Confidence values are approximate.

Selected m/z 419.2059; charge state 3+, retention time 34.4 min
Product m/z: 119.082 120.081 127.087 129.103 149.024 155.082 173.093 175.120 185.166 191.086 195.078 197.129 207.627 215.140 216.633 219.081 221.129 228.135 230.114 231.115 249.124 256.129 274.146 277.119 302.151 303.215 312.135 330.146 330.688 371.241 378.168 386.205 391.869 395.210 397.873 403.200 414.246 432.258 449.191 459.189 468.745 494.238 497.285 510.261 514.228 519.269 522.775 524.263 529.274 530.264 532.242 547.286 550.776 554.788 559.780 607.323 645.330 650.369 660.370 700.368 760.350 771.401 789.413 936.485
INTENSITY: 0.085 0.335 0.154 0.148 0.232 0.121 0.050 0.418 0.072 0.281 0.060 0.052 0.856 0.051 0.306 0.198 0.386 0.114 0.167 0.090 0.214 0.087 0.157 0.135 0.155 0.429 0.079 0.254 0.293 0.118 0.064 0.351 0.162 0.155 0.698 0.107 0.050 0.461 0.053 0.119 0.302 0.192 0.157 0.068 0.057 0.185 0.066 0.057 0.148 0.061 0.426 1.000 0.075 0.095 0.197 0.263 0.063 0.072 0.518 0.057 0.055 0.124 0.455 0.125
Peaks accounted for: 175.120 is y1; 303.215 is y2; 432.258 is y3; 216.633 is y3 2+; 547.286 is y4; 274.146 is y4 2+; 660.370 is y5; 330.688 is y5 2+; 789.413 is y6; 395.210 is y6 2+; 936.485 is y7; 468.745 is y7 2+; 519.269 is y8 2+; 554.788 is y9 2+; 219.081 is b2; 414.246 is y3-H2O; 207.627 is y3-H2O 2+; 529.274 is y4-H2O; 530.264 is y4-NH3; 771.401 is y6-H2O; 386.205 is y6-H2O 2+; 510.261 is y8-H2O 2+; 155.082 is b2-CH4SO; 256.129 is b3-CH4SO; 403.200 is b4-CH4SO; 449.191 is b4-H2O; 645.330 is b6-CH4SO; 760.350 is b7-CH4SO; 532.242 is b9-H2O 2+; 191.086 is a2; 397.873 is parent-CH4SO 3+; 173.093 is int. AT; 221.129 is int. TF-CO; 231.115 is int. TF-H2O; 249.124 is int. TF; 277.119 is int. FE; 378.168 is int. TFE; 120.081 is imm(F)
Proposed sequence: M[Oxidation]ATFEIDEKR [secure, 99%]
PTMs: oxidation on M1
Monoisotopic mass: 1254.5914 Da
Precursor error: +3.5 ppm
Bond coverage: 9 of 9
Protein: Insulin-degrading enzyme (IDE, P14735)
Protein positions: 649-658
Order not fixed by the main ion series: none

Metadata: Sample organism: Homo sapiens. Protein cleavage by trypsin. The technique used to fragment the peptides was HCD.